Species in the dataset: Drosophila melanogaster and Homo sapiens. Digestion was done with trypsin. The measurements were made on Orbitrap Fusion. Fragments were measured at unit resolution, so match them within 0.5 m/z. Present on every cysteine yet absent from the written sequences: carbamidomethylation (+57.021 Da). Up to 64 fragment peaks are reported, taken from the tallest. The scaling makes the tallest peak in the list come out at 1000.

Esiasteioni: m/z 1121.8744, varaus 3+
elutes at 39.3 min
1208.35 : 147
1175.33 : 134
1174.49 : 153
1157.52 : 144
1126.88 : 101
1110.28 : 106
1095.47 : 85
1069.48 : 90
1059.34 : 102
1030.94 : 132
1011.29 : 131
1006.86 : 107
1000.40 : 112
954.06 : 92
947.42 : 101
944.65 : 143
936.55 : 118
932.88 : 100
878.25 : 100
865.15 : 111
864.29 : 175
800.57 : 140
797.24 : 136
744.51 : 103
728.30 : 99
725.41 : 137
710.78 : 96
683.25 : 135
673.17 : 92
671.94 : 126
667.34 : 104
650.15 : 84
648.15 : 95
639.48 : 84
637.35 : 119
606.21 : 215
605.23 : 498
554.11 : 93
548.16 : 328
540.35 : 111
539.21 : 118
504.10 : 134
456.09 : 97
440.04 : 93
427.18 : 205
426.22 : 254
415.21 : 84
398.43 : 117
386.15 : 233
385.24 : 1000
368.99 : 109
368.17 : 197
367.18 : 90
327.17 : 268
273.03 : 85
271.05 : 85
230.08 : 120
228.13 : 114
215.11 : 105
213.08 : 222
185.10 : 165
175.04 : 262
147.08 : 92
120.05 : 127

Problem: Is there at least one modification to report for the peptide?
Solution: Modified: yes (oxidation on M22).

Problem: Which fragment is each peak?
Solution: 175.04 is y1+ +R, 385.24 is y3+ +PL, 548.16 is y4+ +Y, 605.23 is y5+ +G, 864.29 is y7+ +CV, 1011.29 is y8+ +M[+15.9949], 1174.49 is y9+ +Y, 637.35 is y10++ +V, 1030.94 is y17++, 213.08 is b2+ +VL, 327.17 is b3+ +N, 426.22 is b4+ +V, 539.21 is b5+ +L, 667.34 is b6+ +Q, 367.18 is y3-H2O+, 368.17 is y3-NH3+, 185.10 is a2+, 1095.47 is b20++ or y18-H2O++, 120.05 is immonium F, 386.15 is y3+ 13C, 606.21 is y5+ 13C, 865.15 is y7+ 13C, 1175.33 is y9+ 13C

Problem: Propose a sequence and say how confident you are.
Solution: VLNVLQSTVMAFDTVNEDNVYM[+15.9949]CVGYPLR
P(correct): 99%
Other candidates: none in contention

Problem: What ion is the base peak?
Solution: m/z 385.24 is y3+: the last 3 residues (PLR), charge 1+.

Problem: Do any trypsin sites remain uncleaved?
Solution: No missed cleavages.

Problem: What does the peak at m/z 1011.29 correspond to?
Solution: The peak at m/z 1011.29 belongs to y8+, i.e. the last 8 residues (MCVGYPLR), charge 1+.

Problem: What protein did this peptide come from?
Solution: Activator 1 subunit 5 (RfC3, Q9VKW3, Drosophila melanogaster), residues 207 to 235.